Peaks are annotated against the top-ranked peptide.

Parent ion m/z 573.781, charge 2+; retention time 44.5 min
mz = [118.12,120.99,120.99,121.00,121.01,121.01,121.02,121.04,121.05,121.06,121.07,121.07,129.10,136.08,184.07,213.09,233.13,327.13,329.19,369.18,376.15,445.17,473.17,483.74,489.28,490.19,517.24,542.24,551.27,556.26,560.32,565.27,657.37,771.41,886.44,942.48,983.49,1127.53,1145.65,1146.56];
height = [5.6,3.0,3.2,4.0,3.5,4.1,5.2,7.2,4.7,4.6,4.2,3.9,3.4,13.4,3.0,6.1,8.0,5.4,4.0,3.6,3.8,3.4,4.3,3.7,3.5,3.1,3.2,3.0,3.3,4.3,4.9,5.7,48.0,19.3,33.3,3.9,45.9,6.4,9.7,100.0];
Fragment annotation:
* 136.08 = imm. Y
* 213.09 = internal PD
* 233.13 = a2
* 327.13 = internal PDN
* 329.19 = y6++
* 376.15 = b3
* 473.17 = b4-NH3
* 483.74 = y9-NH3++
* 489.28 = y4
* 490.19 = b4
* 560.32 = y5
* 565.27 = prec-NH3++
* 657.37 = y6
* 771.41 = y7
* 886.44 = y8
* 983.49 = y9
* 1146.56 = prec
Likeliest peptide: YPDNPANRSL (confidence 0.99)
Elemental formula: C49H75N15O17; Share of listed intensity explained: 76%; Backbone bonds with an ion: 6 of 9; Source protein: Torsin-1A-interacting protein 2, isoform IFRG15 (TOR1AIP2, Q9H496); Species: Homo sapiens; Precursor neutral mass: 1145.547 Da; Order taken from the database: N7-L10

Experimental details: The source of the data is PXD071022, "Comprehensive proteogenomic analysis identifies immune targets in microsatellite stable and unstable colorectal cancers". Species sampled: Homo sapiens. Experimental condition: material: primary tumor tissue (rectum); clinical group: rectum adenocarcinoma; extract: HLA class I peptides (W6/32 immunoprecipitation). Protease: none. Analysis was carried out on Orbitrap Ascend.